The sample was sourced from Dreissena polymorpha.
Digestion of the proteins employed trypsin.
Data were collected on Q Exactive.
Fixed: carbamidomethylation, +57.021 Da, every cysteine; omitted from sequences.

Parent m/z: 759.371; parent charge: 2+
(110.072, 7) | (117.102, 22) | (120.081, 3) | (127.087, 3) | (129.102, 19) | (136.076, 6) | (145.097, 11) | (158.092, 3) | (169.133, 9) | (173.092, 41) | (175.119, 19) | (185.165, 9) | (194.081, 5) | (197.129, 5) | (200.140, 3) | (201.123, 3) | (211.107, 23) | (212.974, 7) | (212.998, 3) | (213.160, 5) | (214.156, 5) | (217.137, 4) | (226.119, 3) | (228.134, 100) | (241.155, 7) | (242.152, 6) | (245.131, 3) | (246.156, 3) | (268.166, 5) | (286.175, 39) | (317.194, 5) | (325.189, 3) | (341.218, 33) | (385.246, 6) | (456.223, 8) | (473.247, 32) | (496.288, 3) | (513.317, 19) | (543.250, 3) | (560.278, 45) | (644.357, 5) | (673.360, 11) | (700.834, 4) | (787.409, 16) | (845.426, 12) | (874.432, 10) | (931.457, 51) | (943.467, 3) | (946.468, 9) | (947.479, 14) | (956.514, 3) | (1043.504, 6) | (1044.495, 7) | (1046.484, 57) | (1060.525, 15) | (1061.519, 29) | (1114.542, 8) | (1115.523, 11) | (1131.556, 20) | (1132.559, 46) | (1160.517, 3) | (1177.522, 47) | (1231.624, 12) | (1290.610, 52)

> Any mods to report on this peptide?
The answer is no.

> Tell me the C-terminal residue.
Arginine, written R.

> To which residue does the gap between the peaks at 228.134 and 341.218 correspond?
The distance between the peaks is 113.084, which fits the residue mass of leucine or isoleucine (L/I), 113.084.

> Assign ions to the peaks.
175.12 -> y1, 473.25 -> y4, 560.28 -> y5, 673.36 -> y6, 787.41 -> y7, 874.43 -> y8, 931.46 -> y9, 1046.48 -> y10, 1177.52 -> y11, 1290.61 -> y12, 228.13 -> b2, 341.22 -> b3, 158.09 -> y1-NH3, 456.22 -> y4-NH3, 543.25 -> y5-NH3, 700.83 -> y13-H2O^2, 211.11 -> b2-NH3, 200.14 -> a2, 201.12 -> internal-IS, 217.14 -> internal-LM-CO, 245.13 -> internal-LM

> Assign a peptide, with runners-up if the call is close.
VQLMDGSNISPNSR
Chance of being right: 99%
Runners-up: none